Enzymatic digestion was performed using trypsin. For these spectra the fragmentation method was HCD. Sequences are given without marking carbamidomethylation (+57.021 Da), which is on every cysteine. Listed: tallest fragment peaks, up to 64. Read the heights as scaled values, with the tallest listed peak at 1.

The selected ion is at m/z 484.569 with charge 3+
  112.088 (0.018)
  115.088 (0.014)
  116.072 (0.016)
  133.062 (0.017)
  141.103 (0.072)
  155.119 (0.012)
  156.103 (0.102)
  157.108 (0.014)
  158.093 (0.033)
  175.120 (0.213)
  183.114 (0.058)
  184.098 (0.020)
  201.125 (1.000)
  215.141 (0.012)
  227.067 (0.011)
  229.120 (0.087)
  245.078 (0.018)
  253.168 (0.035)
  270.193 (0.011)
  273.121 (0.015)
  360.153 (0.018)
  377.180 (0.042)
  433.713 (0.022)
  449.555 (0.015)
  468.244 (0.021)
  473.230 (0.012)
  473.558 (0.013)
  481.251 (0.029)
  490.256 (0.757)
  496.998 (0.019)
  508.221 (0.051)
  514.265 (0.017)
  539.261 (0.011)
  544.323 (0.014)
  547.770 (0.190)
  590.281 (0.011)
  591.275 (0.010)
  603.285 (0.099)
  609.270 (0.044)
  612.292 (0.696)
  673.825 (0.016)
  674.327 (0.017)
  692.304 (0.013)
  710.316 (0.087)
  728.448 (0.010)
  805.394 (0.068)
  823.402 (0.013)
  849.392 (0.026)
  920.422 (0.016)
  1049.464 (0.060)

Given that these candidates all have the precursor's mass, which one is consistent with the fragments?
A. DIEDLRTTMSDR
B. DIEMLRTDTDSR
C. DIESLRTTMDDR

Chosen: A (DIEDLRTTMSDR). Matched b and y ions by option: 10 for A, 5 for B and 4 for C.

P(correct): 99%
Fragment matches:
175.120  y1
377.180  y3
508.221  y4
609.270  y5
710.316  y6
433.713  y7++
490.256  y8++
547.770  y9++
612.292  y10++
229.120  b2
157.108  y1-H2O
158.093  y1-NH3
273.121  y2-NH3
360.153  y3-NH3
692.304  y6-H2O
849.392  y7-NH3
481.251  y8-H2O++
539.261  y9-NH3++
603.285  y10-H2O++
201.125  a2
227.067  int ED-H2O
245.078  int ED
270.193  int LR
514.265  int EDLR
112.088  immonium R-NH3